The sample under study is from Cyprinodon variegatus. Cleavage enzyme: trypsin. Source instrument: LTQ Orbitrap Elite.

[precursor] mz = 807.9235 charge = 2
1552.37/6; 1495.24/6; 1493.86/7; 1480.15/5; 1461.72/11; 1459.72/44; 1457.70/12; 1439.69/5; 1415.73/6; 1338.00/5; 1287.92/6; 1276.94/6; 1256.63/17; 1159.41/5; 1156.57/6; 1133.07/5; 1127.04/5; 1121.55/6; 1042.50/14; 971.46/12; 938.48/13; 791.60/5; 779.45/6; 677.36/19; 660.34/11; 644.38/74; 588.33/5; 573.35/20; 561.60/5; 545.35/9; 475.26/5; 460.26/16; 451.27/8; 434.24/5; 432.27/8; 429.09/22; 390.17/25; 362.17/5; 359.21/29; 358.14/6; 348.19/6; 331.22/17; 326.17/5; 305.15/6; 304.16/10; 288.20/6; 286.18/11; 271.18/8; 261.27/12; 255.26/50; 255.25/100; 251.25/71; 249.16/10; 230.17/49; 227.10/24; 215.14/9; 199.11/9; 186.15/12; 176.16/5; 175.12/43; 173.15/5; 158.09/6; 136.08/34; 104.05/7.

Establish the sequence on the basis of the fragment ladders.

Precursor neutral mass is 1613.832 Da (m/z 807.9235, charge state 2+).

Beginning at water plus a proton (19.018), read the y ions from the C-terminus:
y1 175.12: +156.10 = R
y2 288.20: +113.08 = L/I
y3 451.27: +163.07 = Y
y5 677.36: +226.09 = possibly E + P
y7 971.46: +294.10 = possibly F + M(+15.99), or M + Y
y8 1042.50: +71.04 = A
y10 1256.63: +214.13 = possibly L/I + T
Last y ion to whole peptide (MH+): 358.21 = E with the terminal +229.16

b ladder from the N-terminus, baseline proton = 1.007:
b1 359.21: +358.20 = E with the terminal +229.16
b2 460.26: +101.05 = T
b3 573.35: +113.09 = L/I
b4 644.38: +71.03 = A
b6 938.48: +294.10 = possibly F + M(+15.99), or M + Y

Partial sequence: [+229.1629]-ETLA<gap 294.10><gap 226.09>YLR. L is written for L/I.

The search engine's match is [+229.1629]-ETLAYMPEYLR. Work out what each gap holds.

294.10: YM, 294.104 by calculation
226.09: PE, 226.095 by calculation
The peptide's calculated mass is 1613.833 Da.

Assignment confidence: 0.99
Fragment assignments: M immonium 104.05, Y immonium 136.08, y1-NH3 158.09, y1 175.12, cleaved tag 230.17, y2-NH3 271.18, TLA internal 286.18, y2 288.20, a1 331.22, LAY internal 348.19, MPE internal 358.14, b1 359.21, PEY internal 390.17, a2 432.27, y3-NH3 434.24, y3 451.27, b2 460.26, a3 545.35, b3 573.35, b4 644.38, y5-NH3 660.34, y5 677.36, b6 938.48, y7 971.46, y8 1042.50, y10 1256.63